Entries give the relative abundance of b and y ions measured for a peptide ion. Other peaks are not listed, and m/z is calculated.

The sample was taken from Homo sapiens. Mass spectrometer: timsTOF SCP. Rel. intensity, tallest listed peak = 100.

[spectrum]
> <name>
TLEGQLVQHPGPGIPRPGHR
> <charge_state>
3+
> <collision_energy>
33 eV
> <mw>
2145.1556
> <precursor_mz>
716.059
# mass	norm. int.	Ion
466.25	19	y4
493.79	100	y9²⁺
522.30	60	y10²⁺
570.82	81	y11²⁺
639.35	46	y12²⁺
703.38	34	y13²⁺
741.41	20	b7
752.92	50	y14²⁺
809.46	31	y15²⁺
966.52	32	y18²⁺
1006.53	7	b9

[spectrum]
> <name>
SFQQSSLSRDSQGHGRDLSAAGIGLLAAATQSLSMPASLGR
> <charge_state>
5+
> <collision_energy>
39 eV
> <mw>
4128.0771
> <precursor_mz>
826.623
# mass	norm. int.	Ion
232.14	10	y2
235.11	10	b2
300.68	10	y6²⁺
345.22	12	y3
363.17	17	b3
366.20	18	y7²⁺
432.26	14	y4
491.22	11	b4
503.29	9	y5
509.77	17	y10²⁺
573.80	13	y11²⁺
578.26	9	b5
600.35	100	y6
612.29	8	b11²⁺
624.32	11	y12²⁺
665.29	11	b6
695.36	6	y14²⁺
730.88	4	y15²⁺
731.39	51	y7
818.42	51	y8
879.92	20	b16²⁺
931.50	20	y9
937.43	18	b17²⁺
1018.53	21	y10
1021.51	5	b9
1037.49	9	b19²⁺
1073.01	9	b20²⁺
1108.53	9	b21²⁺
1136.53	10	b10
1137.04	11	b22²⁺
1146.59	10	y11
1222.09	13	b24²⁺
1223.57	12	b11
1278.63	5	b25²⁺

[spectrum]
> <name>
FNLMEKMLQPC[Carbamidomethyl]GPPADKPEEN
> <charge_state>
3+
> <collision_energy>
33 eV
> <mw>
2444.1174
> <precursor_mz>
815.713
# mass	norm. int.	Ion
262.10	17	y2
262.12	46	b2
375.20	49	b3
391.15	25	y3
450.21	51	y8²⁺
488.20	46	y4
498.74	45	y9²⁺
504.26	24	b8²⁺
506.24	16	b4
527.25	20	y10²⁺
568.29	44	b9²⁺
607.26	21	y11²⁺
616.29	16	y5
616.81	18	b10²⁺
635.29	23	b5
655.79	100	y12²⁺
696.83	26	b11²⁺
719.82	36	y13²⁺
725.34	23	b12²⁺
731.32	20	y6
763.38	17	b6
773.86	36	b13²⁺
802.36	23	y7
822.39	12	b14²⁺
841.88	20	y15²⁺
894.42	24	b7
899.41	20	y8
905.93	19	y16²⁺
970.45	14	y17²⁺
979.47	33	b17²⁺
996.46	4	y9
1007.51	18	b8
1035.97	20	y18²⁺
1053.48	13	y10
1092.52	15	b19²⁺
1135.56	18	b9
1310.57	8	y12
1449.67	7	b12

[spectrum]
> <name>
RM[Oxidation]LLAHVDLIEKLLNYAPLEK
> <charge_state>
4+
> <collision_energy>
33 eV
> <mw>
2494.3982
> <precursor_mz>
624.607
# mass	norm. int.	Ion
276.16	38	y2
304.14	22	b2
369.71	85	b6²⁺
389.24	53	y3
417.23	46	b3
476.76	55	b8²⁺
486.29	63	y4
530.31	35	b4
533.30	100	b9²⁺
557.33	50	y5
589.84	18	b10²⁺
601.35	41	b5
654.36	72	b11²⁺
718.41	49	b12²⁺
720.39	16	y6
738.41	57	b6
774.95	30	b13²⁺
834.44	37	y7
947.52	31	y8
952.50	50	b8

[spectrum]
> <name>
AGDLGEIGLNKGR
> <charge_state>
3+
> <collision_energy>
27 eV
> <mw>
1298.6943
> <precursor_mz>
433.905
# mass	norm. int.	Ion
244.09	100	b3
322.70	90	y6²⁺
360.24	81	y3
379.24	29	y7²⁺
474.28	53	y4
586.33	84	y11²⁺
587.36	70	y5
644.38	41	y6
713.35	51	b8
757.47	80	y7
886.51	74	y8
943.53	70	y9

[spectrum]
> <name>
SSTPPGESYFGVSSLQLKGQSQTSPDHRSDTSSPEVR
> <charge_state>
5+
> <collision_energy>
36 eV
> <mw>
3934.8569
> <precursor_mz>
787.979
# mass	norm. int.	Ion
274.19	52	y2
276.12	25	b3
500.28	11	y4
527.25	4	b6
587.31	21	y5
635.81	36	y11²⁺
656.29	39	b7
693.32	26	y12²⁺
741.85	100	y13²⁺
743.32	4	b8
775.39	35	y7
785.37	30	y14²⁺
835.89	18	y15²⁺
899.92	28	y16²⁺
906.38	18	b9
943.44	55	y17²⁺
977.45	4	y9
1035.98	25	y19²⁺
1100.02	18	y20²⁺
1110.47	29	b11
1333.63	39	b26²⁺

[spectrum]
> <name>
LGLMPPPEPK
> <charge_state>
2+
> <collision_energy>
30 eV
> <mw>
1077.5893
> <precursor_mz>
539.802
# mass	norm. int.	Ion
244.17	23	y2
284.20	44	b3
373.21	20	y3
415.24	9	b4
470.26	45	y4
512.29	13	b5
567.31	48	y5
664.37	100	y6
795.41	23	y7
908.49	5	y8
965.51	11	y9

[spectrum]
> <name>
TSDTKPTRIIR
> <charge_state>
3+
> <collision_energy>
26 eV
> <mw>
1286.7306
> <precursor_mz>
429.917
# mass	norm. int.	Ion
304.11	12	b3
378.25	54	y6²⁺
401.29	32	y3
442.30	46	y7²⁺
492.82	46	y8²⁺
550.33	100	y9²⁺
593.85	60	y10²⁺
755.49	24	y6

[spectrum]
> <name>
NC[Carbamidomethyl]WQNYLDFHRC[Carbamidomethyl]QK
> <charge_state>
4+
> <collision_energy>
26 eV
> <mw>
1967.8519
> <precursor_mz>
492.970
# mass	norm. int.	Ion
275.08	49	b2
275.17	21	y2
364.68	70	y5²⁺
435.20	23	y3
438.22	68	y6²⁺
461.16	33	b3
495.73	97	y7²⁺
552.27	100	y8²⁺
589.22	37	b4
591.30	41	y4
633.81	25	y9²⁺
690.83	35	y10²⁺
703.26	28	b5
728.36	52	y5
754.86	33	y11²⁺
866.33	19	b6
875.43	21	y6
990.46	17	y7
1103.54	10	y8

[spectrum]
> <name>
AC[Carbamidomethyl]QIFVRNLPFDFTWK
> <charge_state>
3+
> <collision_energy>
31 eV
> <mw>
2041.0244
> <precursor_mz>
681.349
# mass	norm. int.	Ion
333.19	77	y2
360.13	56	b3
434.24	68	y3
470.73	100	y7²⁺
473.22	88	b4
495.25	80	b8²⁺
581.31	77	y4
620.29	83	b5
696.34	61	y5
785.41	89	y12²⁺
905.99	43	y14²⁺
940.46	71	y7

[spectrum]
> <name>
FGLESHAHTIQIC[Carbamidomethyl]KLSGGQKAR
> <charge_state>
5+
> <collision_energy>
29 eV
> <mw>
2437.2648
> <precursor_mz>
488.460
# mass	norm. int.	Ion
246.16	41	y2
352.20	100	y7²⁺
374.25	68	y3
440.21	100	b8²⁺
472.79	65	y9²⁺
490.73	63	b9²⁺
502.31	25	y4
534.26	49	b5
552.80	50	y10²⁺
559.33	61	y5
609.34	50	y11²⁺
616.35	60	y6
673.37	90	y12²⁺
703.38	96	y7
729.91	61	y13²⁺
780.44	52	y14²⁺
816.47	44	y8
944.56	50	y9

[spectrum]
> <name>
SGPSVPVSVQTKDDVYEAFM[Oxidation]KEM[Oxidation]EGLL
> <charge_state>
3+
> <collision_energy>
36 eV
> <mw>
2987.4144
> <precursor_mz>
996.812
# mass	norm. int.	Ion
245.19	32	y2
329.15	100	b4
428.21	86	b5
431.25	27	y4
578.29	19	y5
624.34	35	b7
665.31	53	y11²⁺
707.33	33	y6
711.37	36	b8
746.84	28	y12²⁺
748.88	55	b15²⁺
830.41	6	b16²⁺
835.42	43	y7
894.94	16	b17²⁺
930.45	42	b18²⁺
938.49	53	b10
975.45	15	y16²⁺
1003.99	33	b19²⁺
1167.64	7	b12
1200.56	30	y10
1281.11	35	y22²⁺